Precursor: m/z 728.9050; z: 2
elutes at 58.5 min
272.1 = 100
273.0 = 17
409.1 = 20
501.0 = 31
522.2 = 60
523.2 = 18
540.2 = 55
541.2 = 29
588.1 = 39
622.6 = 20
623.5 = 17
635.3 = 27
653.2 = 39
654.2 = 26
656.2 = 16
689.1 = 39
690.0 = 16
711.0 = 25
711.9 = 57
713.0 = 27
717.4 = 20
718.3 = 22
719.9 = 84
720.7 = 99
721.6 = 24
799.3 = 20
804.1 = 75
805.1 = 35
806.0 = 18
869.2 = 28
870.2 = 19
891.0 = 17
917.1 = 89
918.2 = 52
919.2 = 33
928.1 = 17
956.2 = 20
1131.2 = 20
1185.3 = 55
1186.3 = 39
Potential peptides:
1. VLITILDTSNDPR 0.99
Molecular formula: C63H109N17O22
Monoisotopic mass: 1455.7933 Da
Error: +1.5 ppm
Backbone bonds with an ion: 8 of 12
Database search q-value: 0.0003
Measured neutral mass: 1455.795 Da
Assignments:
272.1	y2
409.1	b4-H2O
501.0	y4
522.2	b5-H2O
523.2	b5-H2O isotope
540.2	b5
588.1	y5
622.6	y11 2+
635.3	b6-H2O
653.2	b6
689.1	y6
690.0	y6 isotope
719.9	p-H2O 2+
720.7	p-NH3 2+
804.1	y7
805.1	y7 isotope
869.2	b8
870.2	b8 isotope
917.1	y8
918.2	y8 isotope
956.2	b9
1131.2	y10
1185.3	b11
1186.3	b11 isotope

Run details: Digestion of the proteins employed trypsin. For these spectra the fragmentation method was CID. Fragment tolerance: 0.5 m/z.